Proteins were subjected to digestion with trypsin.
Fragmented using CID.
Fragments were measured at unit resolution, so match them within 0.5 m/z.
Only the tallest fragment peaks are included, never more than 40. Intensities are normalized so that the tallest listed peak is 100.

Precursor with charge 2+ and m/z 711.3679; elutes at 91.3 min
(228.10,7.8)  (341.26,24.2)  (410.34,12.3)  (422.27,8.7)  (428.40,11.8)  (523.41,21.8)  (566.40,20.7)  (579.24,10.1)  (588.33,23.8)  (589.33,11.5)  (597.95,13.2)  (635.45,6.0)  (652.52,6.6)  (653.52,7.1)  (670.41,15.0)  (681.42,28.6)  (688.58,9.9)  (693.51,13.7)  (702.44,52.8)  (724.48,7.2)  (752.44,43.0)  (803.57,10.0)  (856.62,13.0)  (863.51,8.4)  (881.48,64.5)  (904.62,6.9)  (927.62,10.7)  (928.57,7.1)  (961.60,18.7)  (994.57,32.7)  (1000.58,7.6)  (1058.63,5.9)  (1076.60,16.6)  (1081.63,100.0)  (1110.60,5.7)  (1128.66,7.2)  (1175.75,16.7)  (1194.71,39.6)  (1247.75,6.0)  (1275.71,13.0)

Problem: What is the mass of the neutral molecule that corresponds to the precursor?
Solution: 1420.721 Da, obtained as 2 × (m/z − 1.00728).

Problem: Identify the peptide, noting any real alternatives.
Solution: NLLSIEADGSQFK, secure

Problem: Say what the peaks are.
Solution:
  1081.63 y10
  881.48 y8
  702.44 prec-H2O++
  752.44 y7
  1194.71 y11
  994.57 y9
  681.42 y6
  341.26 b3
  523.41 b5-H2O
  566.40 y5
  670.41 b6
  597.95 y11++
  1275.71 b12
  856.62 b8
  410.34 b4-H2O
  428.40 b4
  422.27 y3
  863.51 y8-H2O
  228.10 b2
  1000.58 b10
  724.48 b7-NH3
  1128.66 b11
  653.52 b6-NH3
  652.52 b6-H2O
  1247.75 a12
  1110.60 b11-H2O

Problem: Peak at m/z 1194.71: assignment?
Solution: The signal at m/z 1194.71 is annotated y11: the last 11 residues (LSIEADGSQFK), charge 1+.

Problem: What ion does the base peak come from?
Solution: The signal at m/z 1081.63 is annotated y10: the last 10 residues (SIEADGSQFK), charge 1+.